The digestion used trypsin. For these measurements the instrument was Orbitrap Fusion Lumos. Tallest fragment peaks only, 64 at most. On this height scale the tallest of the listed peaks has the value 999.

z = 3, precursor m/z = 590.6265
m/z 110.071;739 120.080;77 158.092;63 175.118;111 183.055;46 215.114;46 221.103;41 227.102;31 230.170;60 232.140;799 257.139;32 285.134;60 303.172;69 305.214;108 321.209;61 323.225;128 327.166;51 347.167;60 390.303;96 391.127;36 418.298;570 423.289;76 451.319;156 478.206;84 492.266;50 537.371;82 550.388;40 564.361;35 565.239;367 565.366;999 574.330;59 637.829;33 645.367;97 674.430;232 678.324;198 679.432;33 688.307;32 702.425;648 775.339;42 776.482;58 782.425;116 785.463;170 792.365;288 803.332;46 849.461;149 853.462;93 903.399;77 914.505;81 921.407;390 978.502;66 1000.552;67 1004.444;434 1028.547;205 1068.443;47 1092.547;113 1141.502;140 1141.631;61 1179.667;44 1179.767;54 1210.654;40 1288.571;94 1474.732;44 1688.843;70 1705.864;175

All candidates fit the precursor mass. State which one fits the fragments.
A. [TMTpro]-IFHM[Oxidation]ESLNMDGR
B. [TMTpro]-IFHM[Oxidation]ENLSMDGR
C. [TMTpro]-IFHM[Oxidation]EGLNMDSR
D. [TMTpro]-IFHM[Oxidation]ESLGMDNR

(B)
b and y ions matched in the spectrum: 12 for A, 15 for B, 9 for C and 9 for D.

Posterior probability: 99%
Peak identities:
imm H 110.071
imm F 120.080
y1-NH3 158.092
y1 175.118
y2-NH3 215.114
y2 232.140
internal FH-CO 257.139
internal FH 285.134
intact tag 305.214
y3 347.167
a1 390.303
internal M[Oxidation]EN 391.127
b1 418.298
y4 478.206
a2 537.371
y5 565.239
b2 565.366
b8-H2O++ 637.829
a3 674.430
y6 678.324
b3 702.425
y7-NH3 775.339
b4-CH4SO 785.463
y7 792.365
b4 849.461
y8-H2O 903.399
b5-CH4SO 914.505
y8 921.407
b5 978.502
y9-CH4SO 1004.444
b6-CH4SO 1028.547
y9 1068.443
b6 1092.547
y10-CH4SO 1141.502
b7-CH4SO 1141.631
y11-CH4SO 1288.571
b10-CH4SO 1474.732